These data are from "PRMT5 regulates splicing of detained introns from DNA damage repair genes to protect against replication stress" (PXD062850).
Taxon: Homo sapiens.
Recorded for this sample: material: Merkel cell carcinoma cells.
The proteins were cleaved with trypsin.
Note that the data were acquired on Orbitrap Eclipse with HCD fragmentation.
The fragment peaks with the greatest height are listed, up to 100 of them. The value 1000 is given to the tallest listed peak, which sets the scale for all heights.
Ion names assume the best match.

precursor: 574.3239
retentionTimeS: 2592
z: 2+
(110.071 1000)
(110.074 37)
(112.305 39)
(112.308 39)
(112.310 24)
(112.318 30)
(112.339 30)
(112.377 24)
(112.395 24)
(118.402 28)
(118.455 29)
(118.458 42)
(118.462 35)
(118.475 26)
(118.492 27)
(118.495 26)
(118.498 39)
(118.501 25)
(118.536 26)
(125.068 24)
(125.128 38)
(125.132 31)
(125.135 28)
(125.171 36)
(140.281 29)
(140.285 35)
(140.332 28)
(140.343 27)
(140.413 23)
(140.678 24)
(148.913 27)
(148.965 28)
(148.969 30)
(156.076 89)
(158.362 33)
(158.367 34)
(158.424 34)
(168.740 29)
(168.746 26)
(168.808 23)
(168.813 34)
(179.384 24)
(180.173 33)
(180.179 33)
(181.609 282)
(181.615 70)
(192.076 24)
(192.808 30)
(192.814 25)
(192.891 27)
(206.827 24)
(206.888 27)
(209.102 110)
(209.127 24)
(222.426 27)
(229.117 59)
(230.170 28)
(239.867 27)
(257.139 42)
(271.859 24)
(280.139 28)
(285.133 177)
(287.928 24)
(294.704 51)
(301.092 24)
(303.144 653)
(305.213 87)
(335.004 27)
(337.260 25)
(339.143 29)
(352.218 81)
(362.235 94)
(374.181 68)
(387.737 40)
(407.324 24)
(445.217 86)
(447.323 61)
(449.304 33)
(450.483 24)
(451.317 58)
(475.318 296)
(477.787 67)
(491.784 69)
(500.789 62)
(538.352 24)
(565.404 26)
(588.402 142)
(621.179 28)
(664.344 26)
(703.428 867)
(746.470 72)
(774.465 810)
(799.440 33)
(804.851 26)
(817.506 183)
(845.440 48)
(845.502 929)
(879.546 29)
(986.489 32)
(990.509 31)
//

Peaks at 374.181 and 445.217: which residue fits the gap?
The step is 71.036; alanine (A) has residue mass 71.037 and matches it.

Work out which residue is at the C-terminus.
The residue is phenylalanine (F).

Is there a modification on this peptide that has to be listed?
Yes. On the peptide: a TMTpro tag on the N-terminus.

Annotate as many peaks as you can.
303.144 is y2, 374.181 is y3, 445.217 is y4, 362.235 is b1, 475.318 is b2, 588.402 is b3, 703.428 is b4, 774.465 is b5, 845.502 is b6, 491.784 is b7++, 285.133 is y2-H2O, 447.323 is a2, 746.470 is a5, 817.506 is a6, 209.102 is int(AH), 229.117 is int(LD), 280.139 is int(AAH), 110.071 is Imm-H, 305.213 is intact tag

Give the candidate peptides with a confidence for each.
[+304.2071]-GLLDAAHF
Probability: 99%

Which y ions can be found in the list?
y2, y3 and y4.

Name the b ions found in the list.
b1, b2, b3, b4, b5, b6 and b7.

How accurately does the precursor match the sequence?
By calculation the m/z is 574.3252, which means an error of -2.2 ppm.

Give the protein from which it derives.
Protein transport protein Sec16A (SEC16A, O15027), residues 1734 to 1741.